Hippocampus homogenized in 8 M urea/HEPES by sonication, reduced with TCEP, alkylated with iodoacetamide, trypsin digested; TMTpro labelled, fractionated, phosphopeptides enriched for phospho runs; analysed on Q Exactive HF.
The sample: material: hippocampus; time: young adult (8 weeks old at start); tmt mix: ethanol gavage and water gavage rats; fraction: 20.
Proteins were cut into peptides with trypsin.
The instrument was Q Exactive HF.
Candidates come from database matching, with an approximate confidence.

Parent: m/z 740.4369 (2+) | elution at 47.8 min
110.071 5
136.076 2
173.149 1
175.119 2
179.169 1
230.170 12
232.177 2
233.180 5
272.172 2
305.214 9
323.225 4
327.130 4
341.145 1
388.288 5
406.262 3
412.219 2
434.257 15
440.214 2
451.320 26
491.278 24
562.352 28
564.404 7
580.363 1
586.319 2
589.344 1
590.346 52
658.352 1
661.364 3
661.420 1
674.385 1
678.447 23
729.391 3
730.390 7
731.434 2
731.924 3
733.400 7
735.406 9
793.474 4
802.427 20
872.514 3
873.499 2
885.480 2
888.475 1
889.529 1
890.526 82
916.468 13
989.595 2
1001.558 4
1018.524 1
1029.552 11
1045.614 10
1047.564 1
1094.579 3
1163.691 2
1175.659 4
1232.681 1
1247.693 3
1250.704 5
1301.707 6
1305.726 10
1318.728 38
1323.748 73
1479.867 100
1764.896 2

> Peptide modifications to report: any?
Yes, the following: a TMTpro tag on the N-terminus and a TMTpro tag on K8.

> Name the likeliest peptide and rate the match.
1. (tmtpro)-EGVPDNIK(tmtpro) (prob. 0.99)

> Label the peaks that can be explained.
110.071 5 ?
136.076 2 ?
173.149 1 ?
175.119 2 ?
179.169 1 ?
230.170 12 ?
232.177 2 ?
233.180 5 ?
272.172 2 ?
305.214 9 cleaved tag
323.225 4 ?
327.130 4 internal-PDN
341.145 1 ?
388.288 5 ?
406.262 3 a1
412.219 2 ?
434.257 15 b1
440.214 2 internal-PDNI
451.320 26 y1
491.278 24 b2
562.352 28 a3
564.404 7 y2
580.363 1 ?
586.319 2 ?
589.344 1 ?
590.346 52 b3
658.352 1 ?
661.364 3 ?
661.420 1 y3-NH3
674.385 1 ?
678.447 23 y3
729.391 3 ?
730.390 7 ?
731.434 2 precursor-H2O^2
731.924 3 precursor-NH3^2
733.400 7 ?
735.406 9 ?
793.474 4 y4
802.427 20 b5
872.514 3 y5-H2O
873.499 2 y5-NH3
885.480 2 ?
888.475 1 a6
889.529 1 ?
890.526 82 y5
916.468 13 b6
989.595 2 y6
1001.558 4 a7
1018.524 1 ?
1029.552 11 b7
1045.614 10 ?
1047.564 1 ?
1094.579 3 ?
1163.691 2 ?
1175.659 4 ?
1232.681 1 ?
1247.693 3 ?
1250.704 5 ?
1301.707 6 ?
1305.726 10 ?
1318.728 38 ?
1323.748 73 ?
1479.867 100 precursor
1764.896 2 ?